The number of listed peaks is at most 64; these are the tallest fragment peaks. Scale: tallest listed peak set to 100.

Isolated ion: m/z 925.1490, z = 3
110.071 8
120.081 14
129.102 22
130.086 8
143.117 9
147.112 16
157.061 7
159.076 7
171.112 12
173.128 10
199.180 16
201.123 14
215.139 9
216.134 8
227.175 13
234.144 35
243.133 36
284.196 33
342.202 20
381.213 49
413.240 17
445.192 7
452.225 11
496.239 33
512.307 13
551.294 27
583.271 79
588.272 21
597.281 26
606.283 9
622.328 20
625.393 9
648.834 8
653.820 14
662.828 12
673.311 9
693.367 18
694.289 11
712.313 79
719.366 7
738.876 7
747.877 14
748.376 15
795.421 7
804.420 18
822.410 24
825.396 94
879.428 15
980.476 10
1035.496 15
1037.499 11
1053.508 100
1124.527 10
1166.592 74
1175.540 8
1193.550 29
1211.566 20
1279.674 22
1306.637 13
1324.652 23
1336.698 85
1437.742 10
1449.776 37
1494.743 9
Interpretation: unassigned

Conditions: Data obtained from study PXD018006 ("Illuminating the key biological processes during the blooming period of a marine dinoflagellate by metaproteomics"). Sample species: Prorocentrum donghaiense. Conditions of this sample: material: cells (field phytoplankton); setting: coastal sea, dinoflagellate bloom area; extract: tryptic peptides, high-pH reversed-phase fraction. Protease for the digest: trypsin. The measurements used Q Exactive HF as the mass spectrometer and HCD for fragmentation.